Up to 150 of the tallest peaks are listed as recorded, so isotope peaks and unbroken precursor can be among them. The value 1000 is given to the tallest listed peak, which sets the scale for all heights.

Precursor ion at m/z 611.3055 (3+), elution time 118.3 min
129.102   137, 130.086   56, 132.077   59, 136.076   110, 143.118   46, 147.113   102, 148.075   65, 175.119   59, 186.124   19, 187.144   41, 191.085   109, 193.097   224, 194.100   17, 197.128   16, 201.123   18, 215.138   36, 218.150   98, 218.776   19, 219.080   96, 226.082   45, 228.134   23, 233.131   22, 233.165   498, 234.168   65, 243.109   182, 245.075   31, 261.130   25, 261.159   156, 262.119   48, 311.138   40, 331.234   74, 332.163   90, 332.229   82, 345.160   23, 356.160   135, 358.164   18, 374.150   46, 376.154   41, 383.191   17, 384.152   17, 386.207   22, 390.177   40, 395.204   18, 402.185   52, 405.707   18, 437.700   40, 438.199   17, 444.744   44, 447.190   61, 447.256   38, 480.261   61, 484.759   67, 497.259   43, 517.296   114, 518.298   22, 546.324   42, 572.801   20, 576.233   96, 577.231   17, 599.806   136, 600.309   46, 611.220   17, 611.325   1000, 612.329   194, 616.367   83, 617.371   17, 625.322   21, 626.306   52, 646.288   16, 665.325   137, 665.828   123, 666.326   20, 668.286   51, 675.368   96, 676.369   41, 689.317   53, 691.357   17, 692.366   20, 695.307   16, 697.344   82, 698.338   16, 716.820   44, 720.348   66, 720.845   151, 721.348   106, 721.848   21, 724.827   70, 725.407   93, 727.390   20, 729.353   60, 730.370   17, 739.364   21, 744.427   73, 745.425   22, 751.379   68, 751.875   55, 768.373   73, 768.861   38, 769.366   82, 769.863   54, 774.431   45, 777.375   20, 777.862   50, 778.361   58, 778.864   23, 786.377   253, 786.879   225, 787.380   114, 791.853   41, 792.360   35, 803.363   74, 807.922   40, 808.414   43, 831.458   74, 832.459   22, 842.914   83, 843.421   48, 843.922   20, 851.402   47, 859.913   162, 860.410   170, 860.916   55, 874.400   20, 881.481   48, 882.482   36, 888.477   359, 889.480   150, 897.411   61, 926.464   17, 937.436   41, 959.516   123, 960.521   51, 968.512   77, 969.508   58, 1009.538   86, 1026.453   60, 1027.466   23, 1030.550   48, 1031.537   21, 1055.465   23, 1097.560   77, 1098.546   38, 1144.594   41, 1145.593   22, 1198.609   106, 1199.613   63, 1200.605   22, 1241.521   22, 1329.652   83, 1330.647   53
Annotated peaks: {"147.11": "y1 +K", "218.15": "y2 +A", "331.23": "y3 +L", "517.30": "y5 +GE", "616.37": "y6 +V", "744.43": "y7 +Q", "881.48": "y8 +H", "968.51": "y9 +S", "484.76": "y9²⁺", "1097.56": "y10 +E", "1198.61": "y11 +T", "599.81": "y11²⁺", "1329.65": "y12 +M", "665.33": "y12²⁺", "729.35": "y13²⁺ +Q", "786.38": "y14²⁺ +N", "859.91": "y15²⁺ +F", "261.16": "b2 +IF", "129.10": "y1-H2O", "130.09": "y1-NH3", "201.12": "y2-NH3", "727.39": "y7-NH3", "720.35": "y13-H2O²⁺", "720.85": "y13-NH3²⁺", "777.38": "y14-H2O²⁺", "777.86": "y14-NH3²⁺", "851.40": "y15-NH3²⁺", "233.17": "a2", "374.15": "internal NQM", "390.18": "internal FNQ", "234.17": "a2 isotope", "518.30": "y5 isotope", "600.31": "y11²⁺ isotope", "617.37": "y6 isotope", "665.83": "y12²⁺ isotope", "666.33": "y12²⁺ 2nd isotope", "721.35": "y13-NH3²⁺ isotope", "721.85": "y13-NH3²⁺ 2nd isotope", "745.43": "y7 isotope", "778.36": "y14-NH3²⁺ isotope", "778.86": "y14-NH3²⁺ 2nd isotope", "786.88": "y14²⁺ isotope", "787.38": "y14²⁺ 2nd isotope", "860.41": "y15²⁺ isotope", "860.92": "y15²⁺ 2nd isotope", "882.48": "y8 isotope", "969.51": "y9 isotope", "1199.61": "y11 isotope", "1330.65": "y12 isotope"}
Likeliest peptide: IFNQMTESHQVGELAK (confidence 99%)
Mods: none; Theoretical neutral mass: 1830.8934 Da; Mass error: +0.7 ppm; Intensity explained: 40%; Measured neutral mass: 1830.895 Da; Order not shown by the fragments: G12-E13
Further peaks fit a co-eluting peptide: M[Oxidation]AIDEINAAGGVEVDGKK [z=3] - b2 219.08, b3 332.16, y3 332.23, b4 447.19, y4 447.26, y5 546.32, b5 576.23, y6 675.37, b6 689.32, y7 774.43, b7 803.36, y8 831.46, b8 874.40, y9 888.48, y10 959.52, y11 1030.55, y12 1144.59

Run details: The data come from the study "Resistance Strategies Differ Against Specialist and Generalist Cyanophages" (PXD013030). Conditions of this sample: organism: Synechococcus; treatment: cyanophage infection. Cleaved with trypsin. Fragmentation: HCD; instrument: Q Exactive.